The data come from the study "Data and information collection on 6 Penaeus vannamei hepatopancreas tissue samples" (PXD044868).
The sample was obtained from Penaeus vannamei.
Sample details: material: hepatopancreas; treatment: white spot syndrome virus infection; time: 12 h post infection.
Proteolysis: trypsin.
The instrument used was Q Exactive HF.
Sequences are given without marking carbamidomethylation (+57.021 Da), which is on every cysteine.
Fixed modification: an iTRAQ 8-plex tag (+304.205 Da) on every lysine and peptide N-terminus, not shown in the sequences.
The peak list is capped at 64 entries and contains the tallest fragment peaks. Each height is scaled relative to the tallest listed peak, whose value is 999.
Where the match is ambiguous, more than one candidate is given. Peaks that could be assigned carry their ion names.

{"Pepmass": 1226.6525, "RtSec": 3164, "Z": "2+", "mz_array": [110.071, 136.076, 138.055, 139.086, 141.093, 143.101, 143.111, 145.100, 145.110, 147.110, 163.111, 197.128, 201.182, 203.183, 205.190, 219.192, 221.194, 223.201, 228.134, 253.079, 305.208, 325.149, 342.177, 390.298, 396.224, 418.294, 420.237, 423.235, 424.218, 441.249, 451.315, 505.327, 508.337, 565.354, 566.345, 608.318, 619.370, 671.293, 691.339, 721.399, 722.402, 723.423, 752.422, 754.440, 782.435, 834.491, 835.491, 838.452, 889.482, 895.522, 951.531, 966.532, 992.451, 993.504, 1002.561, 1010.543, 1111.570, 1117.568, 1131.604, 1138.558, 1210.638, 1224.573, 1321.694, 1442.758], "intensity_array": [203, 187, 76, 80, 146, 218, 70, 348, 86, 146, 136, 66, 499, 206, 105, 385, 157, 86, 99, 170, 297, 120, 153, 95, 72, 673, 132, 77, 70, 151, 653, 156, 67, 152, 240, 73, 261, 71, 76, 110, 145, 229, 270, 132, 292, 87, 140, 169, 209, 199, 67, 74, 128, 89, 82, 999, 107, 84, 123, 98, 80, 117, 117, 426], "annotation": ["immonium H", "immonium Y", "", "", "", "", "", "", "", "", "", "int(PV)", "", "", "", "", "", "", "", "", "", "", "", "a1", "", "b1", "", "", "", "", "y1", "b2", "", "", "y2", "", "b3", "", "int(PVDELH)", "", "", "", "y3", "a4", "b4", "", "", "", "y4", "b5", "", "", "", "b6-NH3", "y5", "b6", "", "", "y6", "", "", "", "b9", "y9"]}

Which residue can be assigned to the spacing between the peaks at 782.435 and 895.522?
Gap: 113.087 | Match: leucine or isoleucine (L/I) | Residue mass: 113.084

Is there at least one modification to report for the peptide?
Nope.

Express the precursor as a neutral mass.
Neutral mass = 2 × (m/z − 1.00728) = 2451.290 Da.

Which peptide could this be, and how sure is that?
LSNYLDPVDELHWDK (confidence 99%)

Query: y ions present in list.
y1, y2, y3, y4, y5, y6 and y9.

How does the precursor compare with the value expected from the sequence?
The calculated m/z is 1226.6521, so the error is +0.4 ppm.

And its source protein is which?
Hemocyanin (C7M84_018729, A0A3R7PEN2), residues 253 to 267.